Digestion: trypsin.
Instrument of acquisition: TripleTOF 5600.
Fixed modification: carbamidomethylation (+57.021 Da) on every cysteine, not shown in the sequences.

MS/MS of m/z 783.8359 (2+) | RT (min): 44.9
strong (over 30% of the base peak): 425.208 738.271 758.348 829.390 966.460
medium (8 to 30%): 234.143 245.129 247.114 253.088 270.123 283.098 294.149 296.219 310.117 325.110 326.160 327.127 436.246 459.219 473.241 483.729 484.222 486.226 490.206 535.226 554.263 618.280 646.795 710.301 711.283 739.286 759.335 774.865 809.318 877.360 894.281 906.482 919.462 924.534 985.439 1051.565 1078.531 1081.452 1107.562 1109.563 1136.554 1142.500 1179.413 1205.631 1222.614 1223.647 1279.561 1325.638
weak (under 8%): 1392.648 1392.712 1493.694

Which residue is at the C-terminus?
Arginine (R).

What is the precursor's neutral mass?
Using (m/z − 1.00728) × 2, the mass is 1565.657 Da.

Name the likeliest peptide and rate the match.
(pyro)-QYGPGDHAGFEYSR [very high]

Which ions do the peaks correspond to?
425.208: y3 +YSR, 554.263: y4 +E, 758.348: y6 +GF, 829.390: y7 +A, 966.460: y8 +H, 483.729: y8^2, 1081.452: y9 +D, 618.280: y11^2 +PG, 646.795: y12^2 +G, 738.271: b7, 809.318: b8 +A, 245.129: y2-17, 247.114: a2, 310.117: int. GDH, 535.226: int. PGDHAG